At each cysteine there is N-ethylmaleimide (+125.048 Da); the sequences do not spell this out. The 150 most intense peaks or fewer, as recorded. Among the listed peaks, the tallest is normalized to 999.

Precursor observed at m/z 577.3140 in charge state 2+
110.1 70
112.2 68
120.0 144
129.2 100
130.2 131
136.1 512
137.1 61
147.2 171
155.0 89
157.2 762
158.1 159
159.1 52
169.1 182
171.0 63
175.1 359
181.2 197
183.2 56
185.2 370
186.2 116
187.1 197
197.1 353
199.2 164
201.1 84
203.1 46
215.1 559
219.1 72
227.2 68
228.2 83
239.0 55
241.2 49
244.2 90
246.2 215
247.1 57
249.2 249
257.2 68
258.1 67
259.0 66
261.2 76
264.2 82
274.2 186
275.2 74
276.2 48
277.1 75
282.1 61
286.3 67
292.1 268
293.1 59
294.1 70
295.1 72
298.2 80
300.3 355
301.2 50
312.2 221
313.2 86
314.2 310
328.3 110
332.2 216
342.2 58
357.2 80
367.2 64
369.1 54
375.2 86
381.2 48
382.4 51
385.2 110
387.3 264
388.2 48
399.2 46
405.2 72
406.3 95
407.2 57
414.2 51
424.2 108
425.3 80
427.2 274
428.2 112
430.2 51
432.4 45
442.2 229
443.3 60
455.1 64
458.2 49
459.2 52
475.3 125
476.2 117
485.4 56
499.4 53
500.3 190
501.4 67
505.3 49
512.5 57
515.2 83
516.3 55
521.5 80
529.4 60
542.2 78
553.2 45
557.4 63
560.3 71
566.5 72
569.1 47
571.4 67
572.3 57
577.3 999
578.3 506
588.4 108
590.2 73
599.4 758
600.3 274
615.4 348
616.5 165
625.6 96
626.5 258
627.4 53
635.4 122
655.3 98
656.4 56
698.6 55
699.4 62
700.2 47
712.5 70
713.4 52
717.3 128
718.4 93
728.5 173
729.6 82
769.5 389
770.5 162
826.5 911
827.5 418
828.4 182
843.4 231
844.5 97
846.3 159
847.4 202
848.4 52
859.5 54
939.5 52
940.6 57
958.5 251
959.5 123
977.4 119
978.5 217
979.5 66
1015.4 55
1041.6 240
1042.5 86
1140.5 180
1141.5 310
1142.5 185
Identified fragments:
y1 +R: 175.1
y2 +V: 274.2
y3 +I: 387.3
y5 +PD: 599.4
y6 +L: 712.5
y7 +G: 769.5
y8 +G: 826.5
y9 +L: 939.5
b2 +(ac)-DG: 215.1
b3 +L: 328.3
b4 +G: 385.2
b5 +G: 442.2
y1-H2O: 157.2
y2-NH3: 257.2
y4-NH3: 485.4
b2-H2O: 197.1
b4-H2O: 367.2
b5-H2O: 424.2
a2: 187.1
a4: 357.2
a3 or y5²⁺: 300.3
y3 iso1: 388.2
b5 iso1: 443.3
y5 iso1: 600.3
y7 iso1: 770.5
y8 iso1: 827.5
Best match: (ac)-DGLGGLPDIVR
Conf.: 80%

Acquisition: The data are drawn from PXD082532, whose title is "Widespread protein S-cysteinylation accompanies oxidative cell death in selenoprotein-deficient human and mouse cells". Species listed for the study: Homo sapiens and Mus musculus. Experimental condition: extract: in-gel tryptic digest. Protein digestion was performed with trypsin. Tandem mass spectra were obtained on Orbitrap Fusion Lumos by means of HCD fragmentation. Fragments were measured at unit resolution, so match them within 0.5 m/z.